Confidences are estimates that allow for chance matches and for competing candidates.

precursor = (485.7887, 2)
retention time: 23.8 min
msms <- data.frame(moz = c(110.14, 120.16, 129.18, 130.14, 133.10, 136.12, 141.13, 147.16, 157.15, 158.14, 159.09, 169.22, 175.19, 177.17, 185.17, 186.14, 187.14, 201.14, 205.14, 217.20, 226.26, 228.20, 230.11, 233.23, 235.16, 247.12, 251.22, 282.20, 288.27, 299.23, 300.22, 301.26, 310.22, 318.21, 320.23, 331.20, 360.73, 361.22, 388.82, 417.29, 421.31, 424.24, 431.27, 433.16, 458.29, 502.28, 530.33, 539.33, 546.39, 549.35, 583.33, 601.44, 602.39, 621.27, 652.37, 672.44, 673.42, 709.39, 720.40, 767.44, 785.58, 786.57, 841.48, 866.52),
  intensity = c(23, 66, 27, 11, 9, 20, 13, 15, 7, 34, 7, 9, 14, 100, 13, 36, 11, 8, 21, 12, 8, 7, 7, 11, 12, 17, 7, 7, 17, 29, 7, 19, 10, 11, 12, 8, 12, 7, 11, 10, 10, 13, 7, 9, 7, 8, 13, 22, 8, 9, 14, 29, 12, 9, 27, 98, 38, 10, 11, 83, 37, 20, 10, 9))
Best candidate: NAIAAIELR
Estimated confidence: high
Modifications: none
Chemical formula: C42H75N13O13
Error: +2.2 ppm
Explained intensity: 37%
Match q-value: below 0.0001
Protein: Nucleotidyl transferase (Nmar_0843, A9A5M8)
Protein positions: 121-129
Species: Nitrosopumilus maritimus
Stretches of unproven order: N1-A2
Interpreted peaks:
* 175.19 = y1
* 288.27 = y2
* 417.29 = y3
* 530.33 = y4
* 601.44 = y5
* 301.26 = y5++
* 672.44 = y6
* 785.58 = y7
* 186.14 = b2
* 299.23 = b3
* 157.15 = y1-H2O
* 169.22 = b2-NH3
* 282.20 = b3-NH3
* 424.24 = b5-NH3
* 158.14 = a2
* 602.39 = y5 13C
* 673.42 = y6 13C
* 786.57 = y7 13C

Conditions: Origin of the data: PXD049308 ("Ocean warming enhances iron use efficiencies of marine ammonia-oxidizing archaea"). Organism of origin: Nitrosopumilus maritimus SCM1. The sample: strain: SCM1; material: whole cells; medium: trace metal clean medium with 1 mM ammonia. The proteins underwent trypsin digestion. Spectra from Orbitrap Fusion. The fragment scans are low resolution (about ±0.5 m/z).